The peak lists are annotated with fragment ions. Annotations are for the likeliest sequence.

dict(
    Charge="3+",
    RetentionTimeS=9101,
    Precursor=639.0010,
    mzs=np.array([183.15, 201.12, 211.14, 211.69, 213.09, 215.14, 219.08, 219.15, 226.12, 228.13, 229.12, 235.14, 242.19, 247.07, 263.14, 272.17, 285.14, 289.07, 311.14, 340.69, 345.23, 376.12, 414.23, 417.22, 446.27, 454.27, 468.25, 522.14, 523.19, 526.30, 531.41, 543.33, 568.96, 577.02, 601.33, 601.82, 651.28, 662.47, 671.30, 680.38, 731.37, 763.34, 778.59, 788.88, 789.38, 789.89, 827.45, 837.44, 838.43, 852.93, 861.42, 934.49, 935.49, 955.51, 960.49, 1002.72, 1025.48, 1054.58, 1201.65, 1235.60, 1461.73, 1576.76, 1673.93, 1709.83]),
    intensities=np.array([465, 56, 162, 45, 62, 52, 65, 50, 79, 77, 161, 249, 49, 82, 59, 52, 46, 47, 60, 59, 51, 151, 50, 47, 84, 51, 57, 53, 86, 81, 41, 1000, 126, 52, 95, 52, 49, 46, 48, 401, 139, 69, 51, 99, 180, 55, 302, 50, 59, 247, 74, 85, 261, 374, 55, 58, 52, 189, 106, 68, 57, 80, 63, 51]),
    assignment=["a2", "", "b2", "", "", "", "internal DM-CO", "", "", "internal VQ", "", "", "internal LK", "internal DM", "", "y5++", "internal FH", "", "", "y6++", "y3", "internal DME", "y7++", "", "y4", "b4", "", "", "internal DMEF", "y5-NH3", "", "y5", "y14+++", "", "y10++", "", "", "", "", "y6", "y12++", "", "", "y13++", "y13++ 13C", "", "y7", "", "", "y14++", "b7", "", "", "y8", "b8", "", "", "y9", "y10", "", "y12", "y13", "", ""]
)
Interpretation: PLKDMEFVQFHPTGLR, probability 0.99
Modified residues: none | Matched intensity: 69% | Backbone bonds with an ion: 11 of 15 | Species: Chlorobaculum tepidum | Measured neutral mass: 1913.981 Da | Specificity: one end was not made by the enzyme

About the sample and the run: The biological source of the sample is Chlorobaculum tepidum TLS. Experimental condition: material: whole cell lysate; time: 40 hours post incubation. Protein digestion was performed with trypsin. Note that fragmentation was by HCD.